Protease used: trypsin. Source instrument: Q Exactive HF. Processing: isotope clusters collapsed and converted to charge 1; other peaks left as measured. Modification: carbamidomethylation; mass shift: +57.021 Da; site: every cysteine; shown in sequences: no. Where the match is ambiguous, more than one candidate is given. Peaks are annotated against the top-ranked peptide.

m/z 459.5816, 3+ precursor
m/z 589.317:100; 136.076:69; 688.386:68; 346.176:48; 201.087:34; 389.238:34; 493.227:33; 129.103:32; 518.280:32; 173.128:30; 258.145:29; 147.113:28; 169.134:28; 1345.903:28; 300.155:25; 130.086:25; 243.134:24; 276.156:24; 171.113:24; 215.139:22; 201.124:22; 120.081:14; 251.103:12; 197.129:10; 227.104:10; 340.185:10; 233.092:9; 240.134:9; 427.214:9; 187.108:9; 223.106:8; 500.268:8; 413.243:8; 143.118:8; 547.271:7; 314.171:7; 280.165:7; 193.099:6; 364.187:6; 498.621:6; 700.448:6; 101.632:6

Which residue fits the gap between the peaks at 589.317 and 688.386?
The spacing of 99.069 matches valine (V), whose residue mass is 99.068.

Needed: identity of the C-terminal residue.
Lysine, i.e. K.

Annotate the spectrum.
147.113 y1 +K | 276.156 y2 +E | 389.238 y3 +L | 518.280 y4 +E | 589.317 y5 +A | 688.386 y6 +V | 251.103 b2 +YS | 364.187 b3 +L | 493.227 b4 +E | 129.103 y1-H2O | 130.086 y1-NH3 | 258.145 y2-H2O | 500.268 y4-H2O | 233.092 b2-H2O | 346.176 b3-H2O | 223.106 a2 | 143.118 int. VA-CO | 169.134 int. PV-CO | 171.113 int. VA | 173.128 int. SL-CO | 197.129 int. PV | 201.087 int. AE | 201.124 int. SL | 215.139 int. LE-CO | 227.104 int. EP | 243.134 int. LE | 300.155 int. VAE | 314.171 int. AEL | 340.185 int. LEP | 136.076 immonium Y

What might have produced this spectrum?
YSLEPVVAELEK
Chance of being right: 99%

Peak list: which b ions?
b2, b3 and b4.

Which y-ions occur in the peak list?
y1, y2, y3, y4, y5 and y6.